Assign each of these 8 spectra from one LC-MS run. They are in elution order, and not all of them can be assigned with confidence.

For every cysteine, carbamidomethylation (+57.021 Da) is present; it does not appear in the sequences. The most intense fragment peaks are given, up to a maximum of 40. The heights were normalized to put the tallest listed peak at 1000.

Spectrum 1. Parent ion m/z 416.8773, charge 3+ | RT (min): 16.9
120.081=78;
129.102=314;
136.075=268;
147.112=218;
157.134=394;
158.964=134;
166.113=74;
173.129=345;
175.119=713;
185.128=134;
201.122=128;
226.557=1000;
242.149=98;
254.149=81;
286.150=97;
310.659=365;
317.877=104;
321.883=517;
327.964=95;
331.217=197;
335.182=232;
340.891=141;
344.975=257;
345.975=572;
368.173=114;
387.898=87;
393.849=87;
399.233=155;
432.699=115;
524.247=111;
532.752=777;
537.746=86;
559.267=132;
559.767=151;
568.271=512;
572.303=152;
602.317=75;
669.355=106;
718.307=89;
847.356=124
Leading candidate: LASLEDSSDRR
Estimated confidence: very high, 99%
Alternative assignments: none close
PTMs: none
Precursor error: -0.4 ppm
Share of listed intensity explained: 48%
Source protein: Uncharacterized protein (FOMPIDRAFT_97285, S8ECV4)
Neutral mass: 1247.610 Da
Order not fixed by the main ion series: S3-L4, S7-D9
Explained peaks:
* 175.119 = y1
* 331.217 = y2
* 166.113 = y2^2
* 310.659 = y5^2
* 368.173 = y6^2
* 432.699 = y7^2
* 532.752 = y9^2
* 568.271 = y10^2
* 185.128 = b2
* 718.307 = y6-17
* 847.356 = y7-17
* 524.247 = y9-17^2
* 559.267 = y10-18^2
* 254.149 = b3-18
* 157.134 = a2
* 173.129 = int. SL-28
* 201.122 = int. SL
* 559.767 = y10-18^2 isotope

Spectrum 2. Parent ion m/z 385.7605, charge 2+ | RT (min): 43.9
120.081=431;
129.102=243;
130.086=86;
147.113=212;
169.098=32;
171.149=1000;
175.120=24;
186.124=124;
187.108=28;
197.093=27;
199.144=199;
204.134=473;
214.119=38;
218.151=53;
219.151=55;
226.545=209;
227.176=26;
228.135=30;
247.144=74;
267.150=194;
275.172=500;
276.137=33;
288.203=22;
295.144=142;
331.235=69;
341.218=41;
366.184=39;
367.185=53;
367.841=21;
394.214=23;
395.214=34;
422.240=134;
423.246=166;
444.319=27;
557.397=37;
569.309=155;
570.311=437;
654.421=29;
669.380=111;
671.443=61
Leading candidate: VNLLLAK
Estimated confidence: high, 90%
Alternative assignments: none close
PTMs: none
Precursor error: +0.4 ppm
Share of listed intensity explained: 17%
Source protein: Amine oxidase domain-containing protein (FOMPIDRAFT_1046867, S8EE94)
Neutral mass: 769.506 Da
Order not fixed by the main ion series: none
Explained peaks:
* 147.113 = y1
* 218.151 = y2
* 331.235 = y3
* 444.319 = y4
* 671.443 = y6
* 214.119 = b2
* 129.102 = y1-18
* 130.086 = y1-17
* 654.421 = y6-17
* 197.093 = b2-17
* 186.124 = a2

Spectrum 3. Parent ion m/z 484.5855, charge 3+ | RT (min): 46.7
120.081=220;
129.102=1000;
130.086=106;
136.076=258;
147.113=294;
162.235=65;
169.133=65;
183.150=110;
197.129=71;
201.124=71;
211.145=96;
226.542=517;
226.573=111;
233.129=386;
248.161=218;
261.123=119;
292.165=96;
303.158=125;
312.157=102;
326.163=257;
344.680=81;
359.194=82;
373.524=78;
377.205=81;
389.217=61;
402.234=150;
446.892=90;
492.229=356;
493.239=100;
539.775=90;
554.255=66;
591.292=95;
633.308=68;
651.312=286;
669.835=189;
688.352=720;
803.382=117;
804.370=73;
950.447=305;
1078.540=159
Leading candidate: LPYKFDPVDETK
Estimated confidence: very high, 99%
Alternative assignments: none close
PTMs: none
Precursor error: +0.2 ppm
Share of listed intensity explained: 78%
Source protein: Polyketide synthase-like phosphopantetheine-binding domain-containing protein (FOMPIDRAFT_1026200, S8DLR4)
Neutral mass: 1450.735 Da
Order not fixed by the main ion series: none
Explained peaks:
* 147.113 = y1
* 248.161 = y2
* 377.205 = y3
* 492.229 = y4
* 591.292 = y5
* 688.352 = y6
* 344.680 = y6^2
* 803.382 = y7
* 950.447 = y8
* 1078.540 = y9
* 539.775 = y9^2
* 669.835 = y11^2
* 446.892 = y11^3
* 211.145 = b2
* 129.102 = y1-18
* 130.086 = y1-17
* 359.194 = y3-18
* 183.150 = a2
* 169.133 = int. PV-28
* 197.129 = int. PV
* 233.129 = int. PY-28
* 261.123 = int. PY
* 292.165 = int. YK
* 312.157 = int. DPV
* 389.217 = int. PYK
* 651.312 = int. PYKFD
* 120.081 = F immonium
* 136.076 = Y immonium

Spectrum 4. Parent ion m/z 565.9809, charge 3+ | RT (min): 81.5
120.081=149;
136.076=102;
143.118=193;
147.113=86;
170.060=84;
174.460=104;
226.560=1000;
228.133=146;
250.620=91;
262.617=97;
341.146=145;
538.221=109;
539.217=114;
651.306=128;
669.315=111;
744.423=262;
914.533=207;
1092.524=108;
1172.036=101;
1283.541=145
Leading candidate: QSPNELIGINELLQK
Estimated confidence: high, 90%
Alternative assignments: none close
PTMs: none
Precursor error: +0.3 ppm
Share of listed intensity explained: 33%
Neutral mass: 1694.921 Da
Order not fixed by the main ion series: Q1-L6, G8-I9, N10-Q14
Explained peaks:
* 147.113 = y1
* 744.423 = y6
* 914.533 = y8
* 669.315 = b6
* 538.221 = b5-18
* 539.217 = b5-17
* 651.306 = b6-18
* 341.146 = int. PNE

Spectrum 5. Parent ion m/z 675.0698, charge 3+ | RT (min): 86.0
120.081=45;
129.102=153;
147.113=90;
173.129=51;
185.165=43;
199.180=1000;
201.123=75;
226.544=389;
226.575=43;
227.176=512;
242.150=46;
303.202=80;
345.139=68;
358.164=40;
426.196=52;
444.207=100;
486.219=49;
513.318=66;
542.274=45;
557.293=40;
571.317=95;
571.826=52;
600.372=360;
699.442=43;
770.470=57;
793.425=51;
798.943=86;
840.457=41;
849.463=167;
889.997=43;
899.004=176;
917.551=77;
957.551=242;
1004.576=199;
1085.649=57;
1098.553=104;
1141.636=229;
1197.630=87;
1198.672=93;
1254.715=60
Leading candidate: LLEDIQILKPTFVAAVPR
Estimated confidence: low, 60%
Alternative assignments: none close
Neutral mass: 2022.188 Da
Explained peaks:
* 513.318 = y5
* 957.551 = y9
* 1085.649 = y10
* 227.176 = b2
* 199.180 = a2
* 242.150 = int. IQ
* 358.164 = int. LED
* 486.219 = int. EDIQ
* 120.081 = F immonium

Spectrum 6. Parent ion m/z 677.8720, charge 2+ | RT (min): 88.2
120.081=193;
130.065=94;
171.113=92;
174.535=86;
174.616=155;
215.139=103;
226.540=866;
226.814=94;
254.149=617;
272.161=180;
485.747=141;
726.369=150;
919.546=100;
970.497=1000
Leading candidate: ASLLPFLTSYSR
Estimated confidence: high, 90%
Alternative assignments: none close
PTMs: none
Precursor error: +0.1 ppm
Share of listed intensity explained: 62%
Neutral mass: 1353.729 Da
Order not fixed by the main ion series: A1-L3, P5-F6, L7-R12
Explained peaks:
* 726.369 = y6
* 970.497 = y8
* 485.747 = y8^2
* 272.161 = b3
* 254.149 = b3-18
* 215.139 = int. LT
* 120.081 = F immonium

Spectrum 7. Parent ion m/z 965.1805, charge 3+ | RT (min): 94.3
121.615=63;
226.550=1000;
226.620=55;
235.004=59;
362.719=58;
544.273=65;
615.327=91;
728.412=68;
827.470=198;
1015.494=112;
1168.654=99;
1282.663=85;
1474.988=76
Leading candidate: VGGTIEDTELVEGVVLNQNVVIAAGGPSR
Estimated confidence: high, 90%
Alternative assignments: none close
PTMs: none
Precursor error: +0.1 ppm
Share of listed intensity explained: 35%
Source protein: T-complex protein 1 subunit delta (FOMPIDRAFT_1132484, S8DW79)
Neutral mass: 2892.520 Da
Order not fixed by the main ion series: V1-L10, V11-L16, Q18-V20, A24-R29
Explained peaks:
* 544.273 = y6
* 615.327 = y7
* 728.412 = y8
* 827.470 = y9
* 1168.654 = y12
* 1282.663 = y13
* 1015.494 = b10

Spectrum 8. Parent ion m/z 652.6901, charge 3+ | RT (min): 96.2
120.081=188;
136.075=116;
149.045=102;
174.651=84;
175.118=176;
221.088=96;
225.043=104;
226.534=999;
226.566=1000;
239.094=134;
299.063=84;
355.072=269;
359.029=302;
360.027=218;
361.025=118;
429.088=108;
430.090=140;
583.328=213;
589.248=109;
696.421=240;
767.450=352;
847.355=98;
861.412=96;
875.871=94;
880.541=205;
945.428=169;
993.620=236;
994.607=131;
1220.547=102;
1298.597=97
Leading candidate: QFVSSEDAVLLALSALHR
Estimated confidence: high, 90%
Alternative assignments: none close
PTMs: none
Precursor error: +0.4 ppm
Share of listed intensity explained: 29%
Source protein: F-box domain-containing protein (FOMPIDRAFT_1135667, S8DRB3)
Neutral mass: 1955.048 Da
Order not fixed by the main ion series: Q1-V9, S14-H17
Explained peaks:
* 175.118 = y1
* 583.328 = y5
* 696.421 = y6
* 767.450 = y7
* 880.541 = y8
* 993.620 = y9
* 847.355 = b8-17
* 945.428 = b9-18
* 120.081 = F immonium

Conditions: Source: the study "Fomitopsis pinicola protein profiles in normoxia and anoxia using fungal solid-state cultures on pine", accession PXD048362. The sample originates from Fomitopsis pinicola. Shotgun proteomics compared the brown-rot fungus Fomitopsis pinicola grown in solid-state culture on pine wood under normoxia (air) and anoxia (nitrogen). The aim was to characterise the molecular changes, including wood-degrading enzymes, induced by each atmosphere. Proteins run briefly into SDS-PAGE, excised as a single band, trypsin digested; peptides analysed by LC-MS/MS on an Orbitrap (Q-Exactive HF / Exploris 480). For digestion, trypsin was used. The mass spectrometer was Orbitrap Exploris 480.